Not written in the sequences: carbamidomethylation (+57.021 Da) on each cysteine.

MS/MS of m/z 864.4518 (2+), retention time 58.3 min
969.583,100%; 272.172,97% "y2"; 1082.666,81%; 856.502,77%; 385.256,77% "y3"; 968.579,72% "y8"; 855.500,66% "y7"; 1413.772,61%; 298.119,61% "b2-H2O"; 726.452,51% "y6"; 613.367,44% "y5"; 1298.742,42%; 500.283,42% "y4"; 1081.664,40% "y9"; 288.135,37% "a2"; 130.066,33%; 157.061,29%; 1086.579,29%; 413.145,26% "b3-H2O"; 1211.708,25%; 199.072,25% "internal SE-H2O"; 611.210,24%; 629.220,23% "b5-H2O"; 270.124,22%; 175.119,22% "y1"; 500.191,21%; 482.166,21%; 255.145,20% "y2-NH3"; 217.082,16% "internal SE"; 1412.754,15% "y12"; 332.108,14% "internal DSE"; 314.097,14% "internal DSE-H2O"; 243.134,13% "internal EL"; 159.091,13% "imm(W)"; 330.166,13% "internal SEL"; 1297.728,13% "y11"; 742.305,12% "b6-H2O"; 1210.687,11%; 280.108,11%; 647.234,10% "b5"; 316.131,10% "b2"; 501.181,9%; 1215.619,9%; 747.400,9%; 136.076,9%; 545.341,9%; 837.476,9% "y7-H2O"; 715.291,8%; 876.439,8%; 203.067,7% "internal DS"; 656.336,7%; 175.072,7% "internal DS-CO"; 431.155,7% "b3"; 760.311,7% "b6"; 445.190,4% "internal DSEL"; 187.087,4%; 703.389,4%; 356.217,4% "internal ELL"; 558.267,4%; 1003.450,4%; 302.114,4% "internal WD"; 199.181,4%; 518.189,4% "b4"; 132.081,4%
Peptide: EWDSELLELLDIPR - 0.99
Theoretical neutral mass: 1726.8778 Da; Error: +6.5 ppm; Share of listed intensity explained: 57%; Backbone bonds with an ion: 12 of 13; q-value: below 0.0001; From protein: Glycerol kinase (glpK, A0AAP4RHL5); Residues: 198-211; Observed mass: 1726.889 Da; Residues the ladder does not order: E1-W2

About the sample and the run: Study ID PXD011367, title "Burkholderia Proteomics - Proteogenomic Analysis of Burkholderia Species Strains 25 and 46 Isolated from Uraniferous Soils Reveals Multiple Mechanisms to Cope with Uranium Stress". Origin (species): Burkholderia sp. H5.7(2011). The sample: strain: SRS-46; genome: SAMN08567954; material: cells; treatment: untreated (no uranium); dose: 0 µM uranium; time: 1 day; medium: 4 M medium with 0.04% yeast extract. Proteolytic enzyme: trypsin. Data acquired on Q Exactive.